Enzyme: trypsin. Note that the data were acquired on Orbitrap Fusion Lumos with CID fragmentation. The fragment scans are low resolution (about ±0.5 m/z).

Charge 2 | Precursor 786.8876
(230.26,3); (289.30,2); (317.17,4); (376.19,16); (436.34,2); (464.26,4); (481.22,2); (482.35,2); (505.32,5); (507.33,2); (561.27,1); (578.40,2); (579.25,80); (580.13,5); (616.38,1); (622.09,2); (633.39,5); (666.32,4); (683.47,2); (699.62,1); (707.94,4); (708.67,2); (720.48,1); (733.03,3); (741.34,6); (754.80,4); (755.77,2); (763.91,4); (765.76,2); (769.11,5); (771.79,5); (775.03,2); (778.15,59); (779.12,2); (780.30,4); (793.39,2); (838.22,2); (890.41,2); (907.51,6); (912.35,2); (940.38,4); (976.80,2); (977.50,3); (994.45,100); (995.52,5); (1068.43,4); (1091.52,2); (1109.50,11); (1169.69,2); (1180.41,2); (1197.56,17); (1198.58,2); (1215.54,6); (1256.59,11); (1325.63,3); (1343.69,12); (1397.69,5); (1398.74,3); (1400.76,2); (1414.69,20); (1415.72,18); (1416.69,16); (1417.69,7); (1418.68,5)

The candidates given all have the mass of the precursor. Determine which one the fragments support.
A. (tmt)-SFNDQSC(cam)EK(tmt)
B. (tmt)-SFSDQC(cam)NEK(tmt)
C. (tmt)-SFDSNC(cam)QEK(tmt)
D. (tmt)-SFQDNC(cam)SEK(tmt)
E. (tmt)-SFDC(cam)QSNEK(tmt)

C = (tmt)-SFDSNC(cam)QEK(tmt). Matched b and y ion counts: 10 for A, 11 for B, 16 for C, 8 for D and 10 for E.

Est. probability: 0.99
Assignments: 317.17 [b1] | 376.19 [y1] | 464.26 [b2] | 505.32 [y2] | 561.27 [b3-H2O] | 579.25 [b3] | 580.13 [b3 isotope] | 633.39 [y3] | 666.32 [b4] | 778.15 [precursor-H2O++] | 780.30 [b5] | 793.39 [y4] | 907.51 [y5] | 912.35 [a6] | 940.38 [b6] | 977.50 [y6-NH3] | 994.45 [y6] | 995.52 [y6 isotope] | 1068.43 [b7] | 1091.52 [y7-H2O] | 1109.50 [y7] | 1197.56 [b8] | 1198.58 [b8 isotope] | 1256.59 [y8]